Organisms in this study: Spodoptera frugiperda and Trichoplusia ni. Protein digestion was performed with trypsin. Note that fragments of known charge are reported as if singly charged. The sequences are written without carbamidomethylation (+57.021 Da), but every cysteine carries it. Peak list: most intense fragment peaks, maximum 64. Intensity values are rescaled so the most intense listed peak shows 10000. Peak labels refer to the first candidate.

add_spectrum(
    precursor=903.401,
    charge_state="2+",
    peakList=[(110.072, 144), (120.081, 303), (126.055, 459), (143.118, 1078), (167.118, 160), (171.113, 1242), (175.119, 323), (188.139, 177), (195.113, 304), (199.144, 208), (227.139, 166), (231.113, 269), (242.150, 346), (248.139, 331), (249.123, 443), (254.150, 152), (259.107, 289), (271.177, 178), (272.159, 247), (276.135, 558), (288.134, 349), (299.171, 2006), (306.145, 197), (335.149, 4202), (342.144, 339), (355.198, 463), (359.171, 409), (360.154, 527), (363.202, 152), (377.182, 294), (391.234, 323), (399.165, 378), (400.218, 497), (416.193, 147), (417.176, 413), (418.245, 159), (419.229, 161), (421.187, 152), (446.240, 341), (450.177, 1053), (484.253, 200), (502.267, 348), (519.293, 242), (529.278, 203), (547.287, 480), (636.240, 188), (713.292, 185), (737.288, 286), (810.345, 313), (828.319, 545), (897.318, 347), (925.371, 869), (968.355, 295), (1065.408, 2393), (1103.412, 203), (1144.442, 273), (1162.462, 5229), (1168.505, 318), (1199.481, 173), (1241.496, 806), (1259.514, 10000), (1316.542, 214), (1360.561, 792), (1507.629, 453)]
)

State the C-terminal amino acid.
R, arginine.

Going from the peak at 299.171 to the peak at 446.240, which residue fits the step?
Difference 147.069, in line with phenylalanine (F) (residue mass 147.068).

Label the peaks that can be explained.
[(1259.514, "y11"), (1162.462, "y10"), (335.149, "y2"), (1065.408, "y9"), (299.171, "b3"), (171.113, "b2"), (143.118, "a2"), (450.177, "y3"), (1241.496, "y11-18"), (1360.561, "y12"), (276.135, "QF internal"), (547.287, "b5"), (1507.629, "y13"), (249.123, "FT internal"), (359.171, "QFT-18 internal"), (897.318, "y7"), (242.150, "LQ internal"), (446.240, "b4"), (248.139, "QF-28 internal"), (175.119, "y1"), (195.113, "PP internal"), (120.081, "immonium F"), (968.355, "y8"), (377.182, "QFT internal"), (737.288, "y6"), (1144.442, "y10-18"), (231.113, "FT-18 internal"), (519.293, "a5"), (529.278, "b5-18"), (636.240, "y5"), (271.177, "a3"), (167.118, "PP-28 internal"), (418.245, "a4"), (363.202, "PPPA internal")]

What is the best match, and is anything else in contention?
GLQFTPPPACTADDCR
Confidence: near certain, 99%